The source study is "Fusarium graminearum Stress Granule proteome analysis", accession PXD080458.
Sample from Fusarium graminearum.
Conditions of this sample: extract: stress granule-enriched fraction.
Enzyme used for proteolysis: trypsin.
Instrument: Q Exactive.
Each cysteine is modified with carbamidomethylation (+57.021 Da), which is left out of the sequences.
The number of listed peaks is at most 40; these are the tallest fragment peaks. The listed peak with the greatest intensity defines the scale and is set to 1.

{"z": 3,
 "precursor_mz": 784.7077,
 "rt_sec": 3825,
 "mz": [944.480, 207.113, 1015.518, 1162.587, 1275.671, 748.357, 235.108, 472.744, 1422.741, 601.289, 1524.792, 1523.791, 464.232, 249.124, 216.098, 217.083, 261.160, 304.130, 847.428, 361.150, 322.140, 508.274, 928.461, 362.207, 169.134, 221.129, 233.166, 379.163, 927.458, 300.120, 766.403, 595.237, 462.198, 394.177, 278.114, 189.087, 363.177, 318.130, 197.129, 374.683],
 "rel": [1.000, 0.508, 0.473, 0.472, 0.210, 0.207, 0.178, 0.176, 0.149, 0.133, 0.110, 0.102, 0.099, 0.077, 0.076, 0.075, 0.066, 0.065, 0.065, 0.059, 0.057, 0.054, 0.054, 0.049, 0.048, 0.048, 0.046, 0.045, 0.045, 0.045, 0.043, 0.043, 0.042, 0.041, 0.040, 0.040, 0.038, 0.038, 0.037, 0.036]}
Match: AYSETNYTFLFAPVFHTGMR (confidence 0.99)
Modifications: none | Elemental formula: C110H154N26O30S | Neutral mass: 2351.101 Da | Order taken from the database: A1-Y2, E4-Y7, T17-R20
Ions assigned:
ion	m/z
y4	464.232
y5 +H	601.289
y6 +F	748.357
y6++	374.683
y7 +V	847.428
y8 +P	944.480
y8++	472.744
y9 +A	1015.518
y10 +F	1162.587
y11 +L	1275.671
y12 +F	1422.741
y13 +T	1523.791
b2 +AY	235.108
b3 +S	322.140
y8-NH3	927.458
b3-H2O	304.130
a2	207.113
PV-CO internal	169.134
SE-CO internal	189.087
PV internal	197.129
TN internal	216.098
SE internal	217.083
TF-CO internal	221.129
FL-CO internal	233.166
TF internal	249.124
FL internal	261.160
NY internal	278.114
SET-H2O internal	300.120
SET internal	318.130
TNY-H2O internal	361.150
TFL internal	362.207
TNY internal	379.163
y13 M+1	1524.792